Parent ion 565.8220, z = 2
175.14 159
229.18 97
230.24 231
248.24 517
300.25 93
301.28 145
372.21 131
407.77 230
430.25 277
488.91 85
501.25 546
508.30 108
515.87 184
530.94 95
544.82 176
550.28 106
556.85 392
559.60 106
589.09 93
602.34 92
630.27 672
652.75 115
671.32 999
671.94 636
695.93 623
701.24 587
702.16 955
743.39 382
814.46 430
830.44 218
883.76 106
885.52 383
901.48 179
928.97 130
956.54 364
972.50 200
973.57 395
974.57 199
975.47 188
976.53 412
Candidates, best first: {"(+229.16)-AEAELAAAR": 0.99}
Mods: a TMT 6/10/11-plex tag on the N-terminus; Mass error: +0.0 ppm; Cleavages seen: 6 of 8; Precursor neutral mass: 1129.629 Da; Stretches of unproven order: A3-L5
Assigned peaks:
| m/z | ion |
|---|---|
| 175.14 | y1 |
| 229.18 | y2-NH3 |
| 301.28 | b1 |
| 430.25 | b2 |
| 501.25 | y5 or b3 |
| 556.85 | parent-H2O^2 |
| 602.34 | a4 |
| 630.27 | y6 or b4 |
| 701.24 | y7 |
| 743.39 | b5 |
| 814.46 | b6 |
| 830.44 | y8 |
| 885.52 | b7 |
| 956.54 | b8 |

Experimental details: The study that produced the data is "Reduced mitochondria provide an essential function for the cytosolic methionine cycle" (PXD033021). Source organism: Paratrimastix pyriformis. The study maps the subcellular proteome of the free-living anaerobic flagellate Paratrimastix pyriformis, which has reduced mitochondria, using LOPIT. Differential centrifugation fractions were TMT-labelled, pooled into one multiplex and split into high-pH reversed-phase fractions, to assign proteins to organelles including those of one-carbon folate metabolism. Experimental condition: material: cells; tmt channels: differential centrifugation subcellular fractions (LOPIT). Digestion protease: trypsin. Instrument: Orbitrap Fusion (fragmentation by CID). Fragment m/z values are accurate only to about 0.5.